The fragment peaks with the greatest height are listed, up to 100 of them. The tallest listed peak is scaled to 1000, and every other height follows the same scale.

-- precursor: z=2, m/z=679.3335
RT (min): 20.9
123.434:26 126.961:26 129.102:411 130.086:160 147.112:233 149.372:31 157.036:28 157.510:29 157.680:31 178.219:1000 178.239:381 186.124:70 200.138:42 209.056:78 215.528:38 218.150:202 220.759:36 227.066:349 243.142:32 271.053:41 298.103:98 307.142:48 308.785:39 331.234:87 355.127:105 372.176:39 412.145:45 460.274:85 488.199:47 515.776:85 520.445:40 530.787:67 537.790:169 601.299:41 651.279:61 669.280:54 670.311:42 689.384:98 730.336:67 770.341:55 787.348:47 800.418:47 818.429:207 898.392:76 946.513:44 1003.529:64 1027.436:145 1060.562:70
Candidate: EN[Ammonia-loss]AGGKETQELAK (likely)
Observed mass: 1356.652 Da
Assignments: 129.102 (y1-H2O+); 130.086 (y1-NH3+); 147.112 (y1+); 186.124 (internal GK); 200.138 (y2-H2O+); 209.056 (b2-H2O+); 218.150 (y2+); 227.066 (b2+); 298.103 (b3+); 331.234 (y3+); 355.127 (b4+); 412.145 (b5+); 460.274 (y4+); 488.199 (internal ETQE); 530.787 (y10++); 651.279 (b7-H2O+); 669.280 (b7+); 689.384 (y6+); 770.341 (b8+); 800.418 (y7-H2O+); 818.429 (y7+); 898.392 (b9+); 946.513 (y8+); 1003.529 (y9+); 1027.436 (b10+); 1060.562 (y10+)

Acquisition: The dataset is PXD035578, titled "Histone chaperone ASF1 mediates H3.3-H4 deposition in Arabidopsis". Organism of origin: Arabidopsis thaliana. Recorded for this sample: strain: Col-0; method: IP-MS, 140 min gradient, Orbitrap. Digestion of the proteins employed trypsin. The peptide ions were fragmented by HCD.